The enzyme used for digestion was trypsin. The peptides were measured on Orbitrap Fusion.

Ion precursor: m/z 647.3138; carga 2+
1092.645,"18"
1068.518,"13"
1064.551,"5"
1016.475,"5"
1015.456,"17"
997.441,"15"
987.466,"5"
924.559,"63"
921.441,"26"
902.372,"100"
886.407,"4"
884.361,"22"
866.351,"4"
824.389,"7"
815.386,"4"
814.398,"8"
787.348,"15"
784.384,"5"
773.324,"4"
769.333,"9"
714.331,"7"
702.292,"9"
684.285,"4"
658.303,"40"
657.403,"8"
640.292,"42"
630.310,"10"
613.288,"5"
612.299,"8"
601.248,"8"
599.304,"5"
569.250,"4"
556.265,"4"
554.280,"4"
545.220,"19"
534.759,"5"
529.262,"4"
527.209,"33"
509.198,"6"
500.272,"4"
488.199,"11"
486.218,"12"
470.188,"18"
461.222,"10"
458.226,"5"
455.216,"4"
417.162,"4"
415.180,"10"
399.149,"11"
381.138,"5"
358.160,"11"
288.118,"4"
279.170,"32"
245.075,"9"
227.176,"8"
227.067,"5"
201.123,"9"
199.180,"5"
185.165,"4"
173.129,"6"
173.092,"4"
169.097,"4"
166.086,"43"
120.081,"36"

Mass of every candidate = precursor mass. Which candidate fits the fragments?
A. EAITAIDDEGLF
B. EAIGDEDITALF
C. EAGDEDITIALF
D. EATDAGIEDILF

Option D. Matching b and y ions: 3 for A, 4 for B, 3 for C and 9 for D.

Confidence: almost certain
Identified fragments: F immonium at 120.081; y1 at 166.086; a2 at 173.092; int. IL-CO at 199.180; int. ED-H2O at 227.067; int. IL at 227.176; int. ED at 245.075; y2 at 279.170; int. ATD at 288.118; int. IED at 358.160; b4-H2O at 399.149; int. GIED at 415.180; b4 at 417.162; b5-H2O at 470.188; b5 at 488.199; b6-H2O at 527.209; b6 at 545.220; a7 at 630.310; b7-H2O at 640.292; b7 at 658.303; b8-H2O at 769.333; b8 at 787.348; b9-H2O at 884.361; b9 at 902.372; a10 at 987.466; b10-H2O at 997.441; b10 at 1015.456